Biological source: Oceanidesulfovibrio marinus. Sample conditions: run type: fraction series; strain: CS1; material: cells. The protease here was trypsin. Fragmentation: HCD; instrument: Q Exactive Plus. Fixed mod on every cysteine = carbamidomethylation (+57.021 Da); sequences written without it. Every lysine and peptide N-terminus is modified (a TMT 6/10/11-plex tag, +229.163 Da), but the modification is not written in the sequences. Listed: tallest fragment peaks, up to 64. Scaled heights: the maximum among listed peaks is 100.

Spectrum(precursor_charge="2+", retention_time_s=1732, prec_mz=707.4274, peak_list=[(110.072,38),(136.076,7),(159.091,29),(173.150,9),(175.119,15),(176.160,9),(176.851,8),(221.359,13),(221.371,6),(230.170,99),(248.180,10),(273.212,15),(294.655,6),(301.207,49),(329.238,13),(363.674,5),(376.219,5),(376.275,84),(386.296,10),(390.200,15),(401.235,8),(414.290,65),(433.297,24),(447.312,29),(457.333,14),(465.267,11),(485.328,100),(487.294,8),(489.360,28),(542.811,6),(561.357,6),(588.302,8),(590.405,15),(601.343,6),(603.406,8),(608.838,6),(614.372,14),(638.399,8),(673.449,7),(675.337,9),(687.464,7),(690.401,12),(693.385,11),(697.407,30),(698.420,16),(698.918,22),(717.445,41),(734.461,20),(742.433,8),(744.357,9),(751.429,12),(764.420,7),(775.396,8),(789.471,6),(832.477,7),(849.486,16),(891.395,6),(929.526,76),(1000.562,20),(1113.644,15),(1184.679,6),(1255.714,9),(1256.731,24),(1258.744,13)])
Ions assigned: 376.275 = y1; 433.297 = y2; 603.406 = y4; 717.445 = y5; 832.477 = y6; 929.526 = y7; 465.267 = y7++; 1000.562 = y8; 1113.644 = y9; 301.207 = b1; 414.290 = b2; 485.328 = b3; 697.407 = b5; 273.212 = a1; 386.296 = a2; 457.333 = a3; 698.420 = precursor-H2O++; 698.918 = precursor-NH3++; 230.170 = intact tag
Likeliest peptide: ALAPDNGLGK (prob. 99%)
Modified residues: only the fixed ones | Cleavages seen: 8 of 9 | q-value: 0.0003 | Measured neutral mass: 1412.840 Da | Order taken from the database: G7-L8